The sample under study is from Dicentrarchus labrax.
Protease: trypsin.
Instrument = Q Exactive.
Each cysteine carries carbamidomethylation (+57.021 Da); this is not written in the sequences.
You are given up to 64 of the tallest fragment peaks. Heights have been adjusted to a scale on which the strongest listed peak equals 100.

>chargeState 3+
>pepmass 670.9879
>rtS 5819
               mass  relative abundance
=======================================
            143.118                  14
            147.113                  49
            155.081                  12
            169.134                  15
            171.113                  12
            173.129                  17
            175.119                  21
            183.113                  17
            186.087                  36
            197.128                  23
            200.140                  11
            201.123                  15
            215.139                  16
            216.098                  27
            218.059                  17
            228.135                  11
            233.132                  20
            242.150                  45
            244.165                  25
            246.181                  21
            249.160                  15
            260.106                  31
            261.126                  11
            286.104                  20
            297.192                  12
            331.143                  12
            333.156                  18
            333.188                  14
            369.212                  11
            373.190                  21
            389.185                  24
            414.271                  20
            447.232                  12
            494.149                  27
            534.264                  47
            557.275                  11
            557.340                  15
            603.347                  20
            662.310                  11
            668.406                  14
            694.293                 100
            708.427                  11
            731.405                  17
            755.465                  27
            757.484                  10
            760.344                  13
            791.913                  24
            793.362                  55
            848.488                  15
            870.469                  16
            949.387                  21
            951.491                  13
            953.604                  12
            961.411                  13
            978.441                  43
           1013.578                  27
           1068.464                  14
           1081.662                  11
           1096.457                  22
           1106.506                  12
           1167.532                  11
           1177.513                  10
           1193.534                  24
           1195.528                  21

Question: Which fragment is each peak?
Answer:
- 175.12: y1
- 242.15: b3
- 333.16: int(ANF)
- 333.19: y3
- 373.19: b4
- 447.23: y4
- 534.26: y5
- 694.29: y6
- 793.36: y7
- 961.41: y9-NH3
- 978.44: y9
- 1106.51: y10
- 1193.53: y11

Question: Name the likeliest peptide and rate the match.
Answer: GALMANFLSQGQVCSNGTR
Certainty: 99%

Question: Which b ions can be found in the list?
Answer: b3 and b4.

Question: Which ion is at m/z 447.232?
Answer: You are looking at y4 at m/z 447.232, which corresponds to the last 4 residues (NGTR), charge 1+.

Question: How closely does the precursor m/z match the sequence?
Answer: The calculated m/z comes out at 670.9877, for an error of +0.4 ppm.

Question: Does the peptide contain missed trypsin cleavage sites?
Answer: Count: 0.